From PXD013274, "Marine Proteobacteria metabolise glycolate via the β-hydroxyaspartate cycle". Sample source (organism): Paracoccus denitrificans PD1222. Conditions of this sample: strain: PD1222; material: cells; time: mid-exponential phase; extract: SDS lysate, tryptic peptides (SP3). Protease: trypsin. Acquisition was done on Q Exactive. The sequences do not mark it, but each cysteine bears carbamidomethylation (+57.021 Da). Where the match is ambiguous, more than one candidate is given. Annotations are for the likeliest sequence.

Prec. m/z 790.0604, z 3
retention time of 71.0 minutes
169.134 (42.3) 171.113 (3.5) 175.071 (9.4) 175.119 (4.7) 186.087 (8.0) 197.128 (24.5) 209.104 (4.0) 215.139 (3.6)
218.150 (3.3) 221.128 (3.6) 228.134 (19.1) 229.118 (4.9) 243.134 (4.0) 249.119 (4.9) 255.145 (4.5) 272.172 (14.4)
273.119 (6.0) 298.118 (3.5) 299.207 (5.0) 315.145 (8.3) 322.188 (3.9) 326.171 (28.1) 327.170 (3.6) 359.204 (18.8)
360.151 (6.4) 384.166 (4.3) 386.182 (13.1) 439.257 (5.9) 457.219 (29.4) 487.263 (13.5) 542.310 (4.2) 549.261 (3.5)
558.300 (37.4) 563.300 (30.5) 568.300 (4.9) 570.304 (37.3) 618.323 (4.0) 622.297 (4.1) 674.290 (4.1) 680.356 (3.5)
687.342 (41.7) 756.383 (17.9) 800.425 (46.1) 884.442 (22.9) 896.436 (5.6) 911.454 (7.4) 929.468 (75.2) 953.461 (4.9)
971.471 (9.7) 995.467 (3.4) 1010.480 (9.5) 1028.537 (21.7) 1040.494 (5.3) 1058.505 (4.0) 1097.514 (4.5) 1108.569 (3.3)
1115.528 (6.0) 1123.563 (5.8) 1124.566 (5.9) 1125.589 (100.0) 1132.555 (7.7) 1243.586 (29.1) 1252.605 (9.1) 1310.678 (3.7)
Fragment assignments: y1 +R = 175.119, y2 +P = 272.172, y3 +S = 359.204, y4 +Q = 487.263, y5 +A = 558.300, y6 +E = 687.342, y7 +L = 800.425, y8 +E = 929.468, y9 +V = 1028.537, y10 +P = 1125.589, y10²⁺ = 563.300, y12 +GQ = 1310.678, b3 +TFH = 386.182, b4 +A = 457.219, b5 +I = 570.304, b6 +W = 756.383, b7 +Q = 884.442, b8 +S = 971.471, b9 +S = 1058.505, b10 +G = 1115.528, b11 +Q = 1243.586, b11²⁺ = 622.297, y2-NH3 = 255.145, y8-H2O = 911.454, y10-NH3 = 1108.569, y11-H2O²⁺ = 618.323, b8-H2O = 953.461, b9-H2O = 1040.494, b10-H2O²⁺ = 549.261, a2 = 221.128, a5 = 542.310, internal PV-CO = 169.134, internal SS = 175.071, internal GQ = 186.087, internal PV = 197.128, internal HA = 209.104, internal EL-CO = 215.139, internal VE = 229.118, internal EL = 243.134, internal SGQ = 273.119, internal WQ = 315.145, internal HAI = 322.188, internal PVE = 326.171, internal QSSG = 360.151, internal PVEL = 439.257, internal PVELE = 568.300
Proposed peptide: TFHAIWQSSGQPVELEAQSPR
Posterior probability: 99%
Modified residues: none; Formula: C105H158N30O33; Calculated monoisotopic mass: 2367.1608 Da; Precursor error: -0.6 ppm; Share of listed intensity explained: 88%